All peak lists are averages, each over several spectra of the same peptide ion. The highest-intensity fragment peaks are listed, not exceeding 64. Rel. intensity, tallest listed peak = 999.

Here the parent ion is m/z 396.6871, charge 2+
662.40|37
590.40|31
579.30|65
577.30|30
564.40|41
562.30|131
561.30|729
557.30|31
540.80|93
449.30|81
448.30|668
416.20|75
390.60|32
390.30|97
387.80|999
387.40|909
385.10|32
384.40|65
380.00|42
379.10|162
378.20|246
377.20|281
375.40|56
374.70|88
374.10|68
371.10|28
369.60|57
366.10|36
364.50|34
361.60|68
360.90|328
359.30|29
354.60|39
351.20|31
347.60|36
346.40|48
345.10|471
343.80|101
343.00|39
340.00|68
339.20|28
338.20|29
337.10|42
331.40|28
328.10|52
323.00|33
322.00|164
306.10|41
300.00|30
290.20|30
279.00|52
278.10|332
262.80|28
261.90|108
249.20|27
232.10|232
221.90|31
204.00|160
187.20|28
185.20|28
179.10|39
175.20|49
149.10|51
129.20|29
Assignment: C(+57.02)ALASDR - 98%
Calculated mass: 791.3596 Da
Intensity explained: 48%
Protein match: U3 small nucleolar RNA-associated protein 10 (utp10, O60179)
Order not shown by the fragments: C1-A2
Fragment annotation:
662.40|37 = unknown
590.40|31 = unknown
579.30|65 = unknown
577.30|30 = unknown
564.40|41 = unknown
562.30|131 = y5 13C
561.30|729 = y5
557.30|31 = unknown
540.80|93 = unknown
449.30|81 = y4 13C
448.30|668 = y4
416.20|75 = b4
390.60|32 = unknown
390.30|97 = unknown
387.80|999 = p-H2O++
387.40|909 = unknown
385.10|32 = unknown
384.40|65 = unknown
380.00|42 = unknown
379.10|162 = unknown
378.20|246 = unknown
377.20|281 = y3
375.40|56 = unknown
374.70|88 = unknown
374.10|68 = unknown
371.10|28 = unknown
369.60|57 = unknown
366.10|36 = unknown
364.50|34 = unknown
361.60|68 = unknown
360.90|328 = unknown
359.30|29 = unknown
354.60|39 = unknown
351.20|31 = unknown
347.60|36 = unknown
346.40|48 = unknown
345.10|471 = b3
343.80|101 = unknown
343.00|39 = unknown
340.00|68 = unknown
339.20|28 = unknown
338.20|29 = unknown
337.10|42 = unknown
331.40|28 = unknown
328.10|52 = unknown
323.00|33 = unknown
322.00|164 = unknown
306.10|41 = unknown
300.00|30 = unknown
290.20|30 = y2
279.00|52 = unknown
278.10|332 = unknown
262.80|28 = unknown
261.90|108 = unknown
249.20|27 = unknown
232.10|232 = b2
221.90|31 = unknown
204.00|160 = a2
187.20|28 = unknown
185.20|28 = unknown
179.10|39 = unknown
175.20|49 = y1
149.10|51 = unknown
129.20|29 = unknown

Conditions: The biological source of the sample is Schizosaccharomyces pombe. Fragmentation was done with CID. Fragment m/z values are accurate only to about 0.5.